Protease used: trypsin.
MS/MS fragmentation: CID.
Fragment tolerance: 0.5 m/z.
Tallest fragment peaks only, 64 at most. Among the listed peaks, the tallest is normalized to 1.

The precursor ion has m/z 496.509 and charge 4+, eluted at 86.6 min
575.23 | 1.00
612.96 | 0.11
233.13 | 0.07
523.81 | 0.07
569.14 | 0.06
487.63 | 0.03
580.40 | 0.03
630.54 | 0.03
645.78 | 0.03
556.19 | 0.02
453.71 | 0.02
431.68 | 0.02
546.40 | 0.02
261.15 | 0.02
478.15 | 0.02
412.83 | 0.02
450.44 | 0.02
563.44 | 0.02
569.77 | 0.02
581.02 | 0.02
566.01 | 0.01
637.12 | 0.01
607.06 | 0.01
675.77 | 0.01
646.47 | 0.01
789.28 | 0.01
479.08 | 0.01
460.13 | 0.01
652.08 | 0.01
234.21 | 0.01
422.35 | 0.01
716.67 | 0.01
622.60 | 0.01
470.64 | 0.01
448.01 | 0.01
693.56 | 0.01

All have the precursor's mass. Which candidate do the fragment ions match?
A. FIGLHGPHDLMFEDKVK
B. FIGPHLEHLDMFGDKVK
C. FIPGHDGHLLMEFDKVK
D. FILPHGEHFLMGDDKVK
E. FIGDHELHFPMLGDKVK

Choice B (FIGPHLEHLDMFGDKVK). Compare the matched b and y ions: 8 for A, 13 for B, 10 for C, 6 for D and 7 for E.

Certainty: 0.99
Explained peaks: 575.23 -> y15+++ | 612.96 -> y16+++ or b16+++ | 233.13 -> a2+ | 523.81 -> y13+++ | 580.40 -> b10++ | 645.78 -> b11++ | 556.19 -> y14+++ | 546.40 -> y5+ | 261.15 -> b2+ | 478.15 -> y12+++